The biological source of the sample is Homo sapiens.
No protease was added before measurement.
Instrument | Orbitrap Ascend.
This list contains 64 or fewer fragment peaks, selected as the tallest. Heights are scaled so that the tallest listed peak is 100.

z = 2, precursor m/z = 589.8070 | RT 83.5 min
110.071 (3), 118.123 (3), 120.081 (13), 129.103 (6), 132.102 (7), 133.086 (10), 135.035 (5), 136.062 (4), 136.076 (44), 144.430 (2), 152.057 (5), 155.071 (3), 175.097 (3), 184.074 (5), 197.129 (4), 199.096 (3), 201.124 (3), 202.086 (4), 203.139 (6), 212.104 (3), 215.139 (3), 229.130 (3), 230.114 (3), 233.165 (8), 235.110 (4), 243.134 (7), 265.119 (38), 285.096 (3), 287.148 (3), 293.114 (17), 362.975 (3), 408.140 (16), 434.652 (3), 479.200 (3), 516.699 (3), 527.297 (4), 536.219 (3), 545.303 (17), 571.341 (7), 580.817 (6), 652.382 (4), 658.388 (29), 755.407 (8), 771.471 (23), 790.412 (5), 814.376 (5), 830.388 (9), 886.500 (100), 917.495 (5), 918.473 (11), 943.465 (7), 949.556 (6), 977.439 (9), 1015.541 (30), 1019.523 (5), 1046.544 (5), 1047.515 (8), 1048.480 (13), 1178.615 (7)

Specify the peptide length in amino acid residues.
Number of residues: 9.

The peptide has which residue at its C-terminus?
L/I = leucine or isoleucine.

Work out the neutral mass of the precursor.
1177.599 Da, which is the difference m/z − 1.00728 multiplied by 2.

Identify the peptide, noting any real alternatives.
YEDLLRQEL
Assignment confidence: secure
Other contenders: nothing close

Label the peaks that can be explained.
132.10,y1
136.08,imm(Y)
243.13,y2-H2O
265.12,a2
293.11,b2
408.14,b3
527.30,y4-H2O
545.30,y4
658.39,y5
771.47,y6
790.41,b6
886.50,y7
918.47,b7
1015.54,y8
1019.52,a8
1047.52,b8

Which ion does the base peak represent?
The ion y7 gives the peak at m/z 886.500; it corresponds to the last 7 residues (DLLRQEL), charge 1+.

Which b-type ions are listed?
b2, b3, b6, b7 and b8.